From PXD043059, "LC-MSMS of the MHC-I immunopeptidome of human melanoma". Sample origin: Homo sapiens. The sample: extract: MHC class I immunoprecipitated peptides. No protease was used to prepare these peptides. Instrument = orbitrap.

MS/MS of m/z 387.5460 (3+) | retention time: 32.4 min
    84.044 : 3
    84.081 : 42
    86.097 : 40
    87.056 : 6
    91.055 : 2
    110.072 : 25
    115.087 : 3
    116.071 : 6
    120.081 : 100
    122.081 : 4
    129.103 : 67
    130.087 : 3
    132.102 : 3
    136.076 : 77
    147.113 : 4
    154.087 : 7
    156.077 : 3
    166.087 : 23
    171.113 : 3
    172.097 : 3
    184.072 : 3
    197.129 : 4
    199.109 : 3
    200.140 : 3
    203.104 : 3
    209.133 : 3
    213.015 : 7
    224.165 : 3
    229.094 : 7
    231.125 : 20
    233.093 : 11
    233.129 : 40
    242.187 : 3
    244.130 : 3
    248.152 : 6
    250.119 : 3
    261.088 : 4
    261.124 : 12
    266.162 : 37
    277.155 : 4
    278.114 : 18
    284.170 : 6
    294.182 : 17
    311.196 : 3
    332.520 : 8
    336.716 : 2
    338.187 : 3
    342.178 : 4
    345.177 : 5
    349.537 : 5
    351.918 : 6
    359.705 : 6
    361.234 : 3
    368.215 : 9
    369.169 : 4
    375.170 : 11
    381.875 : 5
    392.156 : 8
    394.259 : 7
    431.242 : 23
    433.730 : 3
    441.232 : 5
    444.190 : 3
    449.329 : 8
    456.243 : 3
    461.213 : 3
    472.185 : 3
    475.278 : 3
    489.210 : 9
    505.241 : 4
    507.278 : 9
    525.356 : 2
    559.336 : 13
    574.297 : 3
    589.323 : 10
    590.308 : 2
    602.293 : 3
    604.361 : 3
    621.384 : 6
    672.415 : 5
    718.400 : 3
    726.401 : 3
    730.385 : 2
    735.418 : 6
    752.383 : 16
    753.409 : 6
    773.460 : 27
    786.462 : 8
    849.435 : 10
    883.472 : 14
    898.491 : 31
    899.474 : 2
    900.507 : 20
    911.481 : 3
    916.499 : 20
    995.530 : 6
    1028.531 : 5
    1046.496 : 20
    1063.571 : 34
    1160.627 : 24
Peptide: PYNNLKHKF (very high)
Chemical formula: C55H81N15O13
Calculated monoisotopic mass: 1159.6138 Da
Error: +2.0 ppm
Explained intensity: 60%
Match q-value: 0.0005
Neutral mass: 1159.616 Da
Residues the ladder does not order: none
Ion assignments: imm. K-17 84.081, imm. L/I 86.097, imm. N 87.056, imm. H 110.072, imm. F 120.081, imm. Y 136.076, y1 166.087, int NN 229.094, a2 233.129, int LK 242.187, int YN-28 250.119, b2 261.124, int KH 266.162, y2-17 277.155, int YN 278.114, y2 294.182, y5^2 336.716, int NNL 342.178, b3 375.170, p-17^3 381.875, int YNN 392.156, int KHK 394.259, y3 431.242, a4 461.213, b4-17 472.185, b4 489.210, int YNNL 505.241, y4 559.336, a5 574.297, b5 602.293, y5 672.415, b6 730.385, y6 786.462, b7-18 849.435, y7-17 883.472, y7 900.507, y8 1063.571, p 1160.627